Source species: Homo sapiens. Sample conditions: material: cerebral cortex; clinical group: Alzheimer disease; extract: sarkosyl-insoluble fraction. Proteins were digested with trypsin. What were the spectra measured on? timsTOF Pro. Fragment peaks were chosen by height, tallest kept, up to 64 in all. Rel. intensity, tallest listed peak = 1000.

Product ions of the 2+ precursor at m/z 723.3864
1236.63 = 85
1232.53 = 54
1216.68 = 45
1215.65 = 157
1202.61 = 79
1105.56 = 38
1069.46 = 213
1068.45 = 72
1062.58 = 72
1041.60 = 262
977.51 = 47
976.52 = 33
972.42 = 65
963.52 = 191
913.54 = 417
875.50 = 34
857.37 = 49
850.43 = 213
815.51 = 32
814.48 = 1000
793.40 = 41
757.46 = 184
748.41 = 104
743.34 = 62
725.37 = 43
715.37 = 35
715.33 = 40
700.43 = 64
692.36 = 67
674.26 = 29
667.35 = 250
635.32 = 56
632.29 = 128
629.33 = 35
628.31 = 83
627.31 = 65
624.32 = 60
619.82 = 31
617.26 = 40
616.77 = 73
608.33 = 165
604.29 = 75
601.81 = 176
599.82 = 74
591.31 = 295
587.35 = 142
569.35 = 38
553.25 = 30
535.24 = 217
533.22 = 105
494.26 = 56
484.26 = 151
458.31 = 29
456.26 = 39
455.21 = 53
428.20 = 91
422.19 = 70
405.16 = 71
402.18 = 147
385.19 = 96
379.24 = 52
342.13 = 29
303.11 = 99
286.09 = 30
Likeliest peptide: MVC(+71.04)QVGGIEALVR (99%)
Elemental formula: C61H108N18O18S2
Precursor error: +3.6 ppm
Cleavages seen: 8 of 12
Protein: Catenin beta-1 (CTNNB1, P35222)
Protein positions: 437-449
Precursor neutral mass: 1444.758 Da
Termini: one end was not made by the enzyme
Residues the ladder does not order: M1-V2, A10-R13
Assignments: int. C(+71.04)Q = 303.11, y7++ = 379.24, int. VC(+71.04)Q = 402.18, b3 = 405.16, y4 = 458.31, b4 = 533.22, y5 = 587.35, y11-NH3++ = 599.82, a5 = 604.29, y11++ = 608.33, b5 = 632.29, y6 = 700.43, y7 = 757.46, y8 = 814.48, y9 = 913.54, y10 = 1041.60, y11 = 1215.65